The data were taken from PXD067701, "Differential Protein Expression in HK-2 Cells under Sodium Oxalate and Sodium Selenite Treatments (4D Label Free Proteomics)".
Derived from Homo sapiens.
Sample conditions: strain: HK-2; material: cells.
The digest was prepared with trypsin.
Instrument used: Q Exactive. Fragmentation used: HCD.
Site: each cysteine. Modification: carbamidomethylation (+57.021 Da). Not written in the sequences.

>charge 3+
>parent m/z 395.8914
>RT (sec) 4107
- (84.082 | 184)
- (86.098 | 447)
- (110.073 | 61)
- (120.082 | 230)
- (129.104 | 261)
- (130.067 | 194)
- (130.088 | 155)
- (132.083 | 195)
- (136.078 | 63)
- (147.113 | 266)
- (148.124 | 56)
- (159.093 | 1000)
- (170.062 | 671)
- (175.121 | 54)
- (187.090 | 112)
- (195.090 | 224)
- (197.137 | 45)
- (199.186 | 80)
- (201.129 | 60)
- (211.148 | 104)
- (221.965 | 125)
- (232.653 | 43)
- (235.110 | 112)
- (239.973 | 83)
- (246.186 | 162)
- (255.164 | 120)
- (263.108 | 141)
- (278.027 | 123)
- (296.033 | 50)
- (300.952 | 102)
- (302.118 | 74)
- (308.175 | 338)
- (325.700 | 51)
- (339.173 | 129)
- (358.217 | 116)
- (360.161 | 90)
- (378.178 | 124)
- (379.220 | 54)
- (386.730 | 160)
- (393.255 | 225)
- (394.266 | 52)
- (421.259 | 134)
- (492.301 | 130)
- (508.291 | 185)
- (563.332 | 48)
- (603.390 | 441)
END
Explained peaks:
147.113 → y1 +K
246.186 → y2 +V
393.255 → y3 +F
508.291 → y4 +D
195.090 → b2 +GH
308.175 → b3 +L
421.259 → b4 +L
492.301 → b5 +A
129.104 → y1-H2O
130.088 → y1-NH3
339.173 → y5-NH3++
302.118 → internal WD
84.082 → immonium K-NH3
86.098 → immonium L/I
110.073 → immonium H
120.082 → immonium F
159.093 → immonium W
Candidate: GHLLAWDFVK (near certain)
PTMs: none
Molecular formula: C58H84N14O13
Monoisotopic mass: 1184.6342 Da
Matched intensity: 53%
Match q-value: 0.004
Protein match: Leucyl-cystinyl aminopeptidase (LNPEP, Q9UIQ6)
Position in protein: 937-946
Organism: Homo sapiens
Termini: one end was not made by the enzyme
Order taken from the database: G1-H2